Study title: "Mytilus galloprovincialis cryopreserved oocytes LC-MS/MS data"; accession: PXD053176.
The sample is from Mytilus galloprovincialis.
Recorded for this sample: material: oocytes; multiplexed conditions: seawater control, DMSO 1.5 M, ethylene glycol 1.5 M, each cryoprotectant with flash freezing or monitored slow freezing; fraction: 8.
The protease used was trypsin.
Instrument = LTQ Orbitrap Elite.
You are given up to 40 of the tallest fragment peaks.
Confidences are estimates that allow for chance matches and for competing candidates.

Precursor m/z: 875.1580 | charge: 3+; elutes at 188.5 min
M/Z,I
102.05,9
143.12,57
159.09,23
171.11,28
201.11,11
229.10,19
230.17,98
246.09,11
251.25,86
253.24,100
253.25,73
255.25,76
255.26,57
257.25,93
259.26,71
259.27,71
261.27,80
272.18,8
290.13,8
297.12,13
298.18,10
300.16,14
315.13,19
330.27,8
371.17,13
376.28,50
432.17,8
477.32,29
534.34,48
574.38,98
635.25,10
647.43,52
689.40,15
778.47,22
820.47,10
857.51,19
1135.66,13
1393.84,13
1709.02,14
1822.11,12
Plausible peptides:
1) GIEANMWLTTLSFIK(+229.16)DPTK(+229.16) (confidence 99%)
PTMs: a TMT 6/10/11-plex tag on K15 and a TMT 6/10/11-plex tag on K19
Chemical formula: C115[13C]8H197N25[15N]2O33S
Mass error: +0.9 ppm
Share of listed intensity explained: 34%
Bond coverage: 9 of 18
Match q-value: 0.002
Protein match: Vitellogenin domain-containing protein (MGAL_10B076141, A0A8B6HLJ4)
Organism: Mytilus galloprovincialis
Precursor neutral mass: 2622.452 Da
Order not shown by the fragments: G1-I2, A4-W7, T9-L11, S12-K15
Annotated peaks: 230.17 is intact tag, 574.38 is y3, 143.12 is a2, 376.28 is y1, 477.32 is y2, 171.11 is b2, 159.09 is immonium W, 315.13 is int. EAN, 689.40 is y4, 1709.02 is y11, 300.16 is b3, 297.12 is int. EAN-18, 1393.84 is y8, 1822.11 is y12, 102.05 is immonium E, 432.17 is int. NMW